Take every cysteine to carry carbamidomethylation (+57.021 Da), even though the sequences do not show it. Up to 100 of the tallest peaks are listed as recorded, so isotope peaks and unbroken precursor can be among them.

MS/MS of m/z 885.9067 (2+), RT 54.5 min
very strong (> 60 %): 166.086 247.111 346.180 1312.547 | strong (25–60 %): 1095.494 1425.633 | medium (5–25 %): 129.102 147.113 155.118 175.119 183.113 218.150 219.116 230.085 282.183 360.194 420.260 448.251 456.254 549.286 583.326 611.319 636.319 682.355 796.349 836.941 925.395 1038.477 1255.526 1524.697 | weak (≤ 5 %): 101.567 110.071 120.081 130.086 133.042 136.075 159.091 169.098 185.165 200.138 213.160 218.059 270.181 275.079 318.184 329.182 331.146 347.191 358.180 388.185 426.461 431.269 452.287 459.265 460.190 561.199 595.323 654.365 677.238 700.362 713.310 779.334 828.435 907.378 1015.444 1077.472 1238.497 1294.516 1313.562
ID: VM[Oxidation]VLGCGLECSTTEAK
Confidence: 0.99
Modified residues: oxidation on M2
Molecular formula: C71H123N19O27S3
Error: -0.5 ppm
Share of listed intensity explained: 68%
Bonds covered: 13 of 15
Neutral mass: 1769.799 Da
Residues whose order the peaks leave open: V1-M2
Peak assignments:
  129.102 y1-18
  130.086 y1-17
  133.042 C(cam) immonium
  147.113 y1
  183.113 b2-64
  185.165 int(VL-28)
  200.138 y2-18
  213.160 int(VL)
  218.059 int(GC)
  218.150 y2
  219.116 a2
  247.111 b2
  270.181 int(VLG)
  275.079 int(GCG)
  282.183 b3-64
  318.184 a3
  329.182 y3-18
  331.146 int(LGC)
  346.180 b3
  347.191 y3
  360.194 int(M[Oxidation]VL)
  431.269 a4
  452.287 b5-64
  459.265 b4
  549.286 y5
  636.319 y6
  796.349 y7
  907.378 y8-18
  925.395 y8
  1038.477 y9
  1095.494 y10
  1238.497 y11-17
  1255.526 y11
  1312.547 y12
  1425.633 y13
  1524.697 y14

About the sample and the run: organism=Toxoplasma gondii ME49. The sample: strain: ME49; extract: in-gel tryptic digest. Proteins were proteolysed with trypsin. Note that the instrument was Orbitrap Eclipse.